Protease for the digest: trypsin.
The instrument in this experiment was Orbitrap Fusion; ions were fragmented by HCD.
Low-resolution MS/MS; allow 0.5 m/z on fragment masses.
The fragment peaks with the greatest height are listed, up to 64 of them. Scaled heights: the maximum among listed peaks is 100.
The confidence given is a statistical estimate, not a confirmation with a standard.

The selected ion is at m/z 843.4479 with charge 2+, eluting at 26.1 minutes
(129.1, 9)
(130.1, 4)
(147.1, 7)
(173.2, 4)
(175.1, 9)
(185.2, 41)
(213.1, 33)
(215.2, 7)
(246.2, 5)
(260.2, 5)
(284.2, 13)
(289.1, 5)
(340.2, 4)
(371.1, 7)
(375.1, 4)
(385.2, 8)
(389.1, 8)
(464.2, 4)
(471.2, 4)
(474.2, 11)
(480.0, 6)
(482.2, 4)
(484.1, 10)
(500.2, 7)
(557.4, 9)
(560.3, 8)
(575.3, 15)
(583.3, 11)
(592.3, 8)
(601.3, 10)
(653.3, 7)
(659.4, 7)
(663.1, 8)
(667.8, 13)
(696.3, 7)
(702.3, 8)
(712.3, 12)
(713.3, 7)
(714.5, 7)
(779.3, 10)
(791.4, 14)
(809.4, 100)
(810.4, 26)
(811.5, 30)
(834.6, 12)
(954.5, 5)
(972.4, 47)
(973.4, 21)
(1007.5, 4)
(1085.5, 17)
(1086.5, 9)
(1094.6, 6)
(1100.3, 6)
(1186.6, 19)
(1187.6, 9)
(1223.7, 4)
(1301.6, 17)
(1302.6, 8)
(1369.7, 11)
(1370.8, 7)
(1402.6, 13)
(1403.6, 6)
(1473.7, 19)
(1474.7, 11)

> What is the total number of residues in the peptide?
Residue count: 16.

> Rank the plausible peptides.
LVATDTIYPHTGQAAK (confident)

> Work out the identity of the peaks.
129.1 is y1-H2O, 147.1 is y1, 185.2 is a2, 213.1 is b2, 284.2 is b3, 289.1 is y3, 385.2 is b4, 474.2 is y5, 482.2 is b5-H2O, 500.2 is b5, 575.3 is y6, 583.3 is b6-H2O, 601.3 is b6, 696.3 is b7-H2O, 702.3 is y13++, 712.3 is y7, 713.3 is y7 isotope, 714.5 is b7, 791.4 is y8-H2O, 809.4 is y8, 810.4 is y8 isotope, 834.6 is prec-H2O++, 954.5 is y9-H2O, 972.4 is y9, 973.4 is y9 isotope, 1085.5 is y10, 1086.5 is y10 isotope, 1186.6 is y11, 1187.6 is y11 isotope, 1301.6 is y12, 1302.6 is y12 isotope, 1369.7 is a13, 1402.6 is y13, 1403.6 is y13 isotope, 1473.7 is y14, 1474.7 is y14 isotope

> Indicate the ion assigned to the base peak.
The peak at m/z 809.4 belongs to y8, i.e. the last 8 residues (PHTGQAAK), charge 1+.

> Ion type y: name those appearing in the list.
y1, y3, y5, y6, y7, y8, y9, y10, y11, y12, y13 and y14.

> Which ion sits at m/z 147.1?
m/z 147.1 = y1; the last residue (K), charge 1+.

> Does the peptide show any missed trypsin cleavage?
The peptide contains none.